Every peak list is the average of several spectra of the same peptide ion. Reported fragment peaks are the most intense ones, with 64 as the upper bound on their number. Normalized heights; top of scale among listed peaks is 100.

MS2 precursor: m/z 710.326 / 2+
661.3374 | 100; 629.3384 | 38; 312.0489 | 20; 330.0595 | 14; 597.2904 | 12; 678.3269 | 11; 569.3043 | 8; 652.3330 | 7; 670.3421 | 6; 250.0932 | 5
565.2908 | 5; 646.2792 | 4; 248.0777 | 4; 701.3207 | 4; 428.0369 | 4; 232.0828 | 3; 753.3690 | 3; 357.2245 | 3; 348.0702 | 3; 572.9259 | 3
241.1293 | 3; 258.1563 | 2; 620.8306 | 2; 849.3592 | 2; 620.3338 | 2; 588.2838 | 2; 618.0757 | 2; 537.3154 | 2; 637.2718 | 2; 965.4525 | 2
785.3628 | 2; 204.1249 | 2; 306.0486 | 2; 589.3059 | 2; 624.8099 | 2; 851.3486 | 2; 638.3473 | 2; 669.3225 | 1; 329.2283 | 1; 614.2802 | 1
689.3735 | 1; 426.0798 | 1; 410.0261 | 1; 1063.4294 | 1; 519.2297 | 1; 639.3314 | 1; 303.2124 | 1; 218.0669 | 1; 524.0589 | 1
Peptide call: TRVPDM(ox)S(ph)AYRK
Probability correct: 0.99
Alternatives: n/a
Chemical formula: C56H95N18O21PS; Monoisotopic mass: 1418.6378 Da; Share of listed intensity explained: 51%; Bonds covered: 6 of 10; Protein match: Leucine-responsive regulatory protein (lrp, P0ACJ0); Protein positions: 119-129; Organism: Escherichia coli; Stretches of unproven order: T1-R2, P4-D5, M6-S7, A8-Y9
Peak labels: 241.13 b2-17, 258.16 b2, 303.21 y2, 329.23 a3, 357.22 b3, 537.32 y4, 569.30 b5, 588.28 b10-98(2+), 637.27 b10(2+), 652.33 b6-64, 661.34 prec-98(2+), 678.33 prec-64(2+), 701.32 prec-18(2+), 753.37 y6-98, 785.36 b7-98, 851.35 y6, 965.45 y8-98, 1063.43 y8

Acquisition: Source organism: Escherichia coli. Fragmentation method: HCD.